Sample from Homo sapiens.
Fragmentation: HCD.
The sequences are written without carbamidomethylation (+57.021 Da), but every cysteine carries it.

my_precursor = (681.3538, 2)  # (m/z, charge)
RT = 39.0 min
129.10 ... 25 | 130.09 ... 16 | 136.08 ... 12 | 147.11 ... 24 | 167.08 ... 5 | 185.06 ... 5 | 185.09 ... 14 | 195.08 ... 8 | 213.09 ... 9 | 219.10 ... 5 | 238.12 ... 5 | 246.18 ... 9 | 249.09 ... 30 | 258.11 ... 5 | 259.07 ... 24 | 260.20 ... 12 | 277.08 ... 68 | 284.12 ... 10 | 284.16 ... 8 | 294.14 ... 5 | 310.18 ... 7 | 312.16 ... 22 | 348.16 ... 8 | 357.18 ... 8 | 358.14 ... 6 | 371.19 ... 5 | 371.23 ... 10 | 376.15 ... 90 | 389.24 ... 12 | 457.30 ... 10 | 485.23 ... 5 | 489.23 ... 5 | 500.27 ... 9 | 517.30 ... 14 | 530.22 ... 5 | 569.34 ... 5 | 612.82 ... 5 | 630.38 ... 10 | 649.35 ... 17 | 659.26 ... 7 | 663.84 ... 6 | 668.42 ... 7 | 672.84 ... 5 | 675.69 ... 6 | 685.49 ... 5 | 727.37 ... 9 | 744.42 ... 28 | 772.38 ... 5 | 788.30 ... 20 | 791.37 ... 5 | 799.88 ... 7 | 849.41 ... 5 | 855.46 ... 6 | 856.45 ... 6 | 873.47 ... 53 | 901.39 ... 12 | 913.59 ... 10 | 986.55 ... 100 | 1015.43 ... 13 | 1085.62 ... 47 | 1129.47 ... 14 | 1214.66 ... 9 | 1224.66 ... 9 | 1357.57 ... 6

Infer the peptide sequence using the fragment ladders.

The precursor has m/z 681.3538 and charge 2+, which gives a neutral mass of 1360.693 Da.

y-ion series, C-terminus onward, starting at 19.018 (water plus a proton):
y1 147.11: +128.09 = K
y2 260.20: +113.09 = L/I
y3 389.24: +129.04 = E
y4 517.30: +128.06 = Q
y5 630.38: +113.08 = L/I
y6 744.42: +114.04 = N
y7 873.47: +129.05 = E
y8 986.55: +113.08 = L/I
y9 1085.62: +99.07 = V
y10 1214.66: +129.04 = E
Step from the final y ion to the whole peptide (MH+): 147.04 = M(+15.99)

b series | from N-terminus | start H+ (1.007):
b2 277.08: +276.07 = a gap that could be E + M(+15.99)
b3 376.15: +99.07 = V
b4 489.23: +113.08 = L/I

The peptide that matches is M(ox)EVLENLQELK, with a calculated mass of 1360.691 Da. The mass differences alone cannot distinguish L from I.

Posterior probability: 99%
Labelled peaks: 129.10 [y(1)-H2O], 130.09 [y(1)-NH3], 147.11 [y(1)], 213.09 [b(2)-CH4SO], 249.09 [a(2)], 258.11 [QE internal], 259.07 [b(2)-H2O], 260.20 [y(2)], 277.08 [b(2)], 312.16 [b(3)-CH4SO], 348.16 [a(3)], 357.18 [LEN internal], 358.14 [b(3)-H2O], 371.19 [LQE internal], 371.23 [y(3)-H2O], 376.15 [b(3)], 389.24 [y(3)], 485.23 [ENLQ internal], 489.23 [b(4)], 500.27 [y(4)-NH3], 517.30 [y(4)], 630.38 [y(5)], 649.35 [p-CH4SO++], 672.84 [p-NH3++], 744.42 [y(6)], 855.46 [y(7)-H2O], 856.45 [y(7)-NH3], 873.47 [y(7)], 986.55 [y(8)], 1085.62 [y(9)], 1214.66 [y(10)]